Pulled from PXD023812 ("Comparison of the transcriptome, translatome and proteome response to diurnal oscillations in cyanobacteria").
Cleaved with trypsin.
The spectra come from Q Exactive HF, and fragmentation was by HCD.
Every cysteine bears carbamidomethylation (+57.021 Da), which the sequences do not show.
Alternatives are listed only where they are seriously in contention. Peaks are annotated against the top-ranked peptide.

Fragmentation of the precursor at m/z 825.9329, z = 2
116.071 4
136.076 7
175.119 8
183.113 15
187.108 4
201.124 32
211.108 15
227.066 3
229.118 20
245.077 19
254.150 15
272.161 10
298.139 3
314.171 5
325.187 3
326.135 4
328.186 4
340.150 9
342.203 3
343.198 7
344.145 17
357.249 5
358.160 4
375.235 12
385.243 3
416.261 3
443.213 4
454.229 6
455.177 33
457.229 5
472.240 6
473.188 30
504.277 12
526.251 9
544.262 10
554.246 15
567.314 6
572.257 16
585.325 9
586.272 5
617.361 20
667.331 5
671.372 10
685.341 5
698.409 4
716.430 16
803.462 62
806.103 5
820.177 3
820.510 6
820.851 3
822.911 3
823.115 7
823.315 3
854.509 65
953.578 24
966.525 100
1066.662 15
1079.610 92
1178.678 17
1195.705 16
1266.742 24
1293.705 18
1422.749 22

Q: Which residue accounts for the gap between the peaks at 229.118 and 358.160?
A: Observed difference: 129.042. Matching residue: glutamate (E). Residue mass: 129.043.

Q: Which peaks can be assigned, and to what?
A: y1 +R at 175.119, y3 +SI at 375.235, y4 +E at 504.277, y5 +L at 617.361, y6 +V at 716.430, y7 +S at 803.462, y8 +Y at 966.525, y9 +L at 1079.610, y10 +V at 1178.678, y11 +D at 1293.705, y12 +E at 1422.749, b2 +EV at 229.118, b3 +E at 358.160, b4 +D at 473.188, b5 +V at 572.257, b6 +L at 685.341, b2-H2O at 211.108, b3-H2O at 340.150, b4-H2O at 455.177, b5-H2O at 554.246, b6-H2O at 667.331, a2 at 201.124, a5 at 544.262, internal SV at 187.108, internal ED-H2O at 227.066, internal ED at 245.077, internal VED-H2O at 326.135, internal DVL at 328.186, internal VLE at 342.203, internal VED at 344.145, internal VEDV at 443.213, internal EDVL at 457.229, immonium Y at 136.076

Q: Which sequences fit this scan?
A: EVEDVLYSVLESIR (prob. 0.99)
Likely co-fragmented peptide: ISAIAELVPVLEAVAR, charge 2, m/z 825.99; its peaks: b3 at 272.161, b4 at 385.243, y4 at 416.261, b6 at 585.325, b7 at 698.409, y8 at 854.509, y9 at 953.578, y10 at 1066.662, y11 at 1195.705, y12 at 1266.742